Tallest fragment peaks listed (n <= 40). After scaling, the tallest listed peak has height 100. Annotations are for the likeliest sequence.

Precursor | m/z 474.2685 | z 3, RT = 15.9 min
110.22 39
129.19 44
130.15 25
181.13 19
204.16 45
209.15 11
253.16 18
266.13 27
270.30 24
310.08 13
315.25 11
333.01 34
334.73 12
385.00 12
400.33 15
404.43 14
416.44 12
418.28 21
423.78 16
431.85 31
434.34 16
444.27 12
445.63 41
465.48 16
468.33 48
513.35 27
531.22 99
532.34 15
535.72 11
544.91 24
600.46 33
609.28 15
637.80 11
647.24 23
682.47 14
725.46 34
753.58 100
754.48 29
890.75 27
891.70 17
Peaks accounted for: [(204.16, "y2"), (434.34, "y4"), (531.22, "y5"), (266.13, "y5(2+)"), (334.73, "y6(2+)"), (385.00, "y11(3+)"), (270.30, "b2"), (682.47, "b6"), (753.58, "b7"), (890.75, "b8"), (445.63, "b8(2+)"), (544.91, "b10(2+)"), (609.28, "b11(2+)"), (637.80, "b12(2+)"), (129.19, "y1-18"), (315.25, "y3-18"), (513.35, "y5-18"), (253.16, "b2-17"), (600.46, "b11-18(2+)"), (333.01, "y3 or b6-18(2+)"), (110.22, "immonium H"), (532.34, "y5 isotope"), (754.48, "b7 isotope"), (891.70, "b8 isotope")]
Shortlist:
#1 IRPTITAHPTEGK (near certain, 99%)
PTMs: none; Formula: C62H105N19O19; Calculated monoisotopic mass: 1419.7834 Da; Error: +0.2 ppm; From protein: Phosphoenolpyruvate carboxylase (ppc, A0A1S1P929); Protein's organism: Methylorubrum extorquens; Measured neutral mass: 1419.784 Da; Stretches of unproven order: I1-R2, P3-T6

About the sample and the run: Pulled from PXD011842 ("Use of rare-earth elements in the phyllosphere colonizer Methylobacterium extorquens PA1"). The sample was taken from Methylorubrum extorquens PA1. Sample details: strain: PA1; material: bacterial cells. Proteolysis: trypsin. Measured on Orbitrap Fusion (HCD). Expect fragment mass errors of up to 0.5 m/z.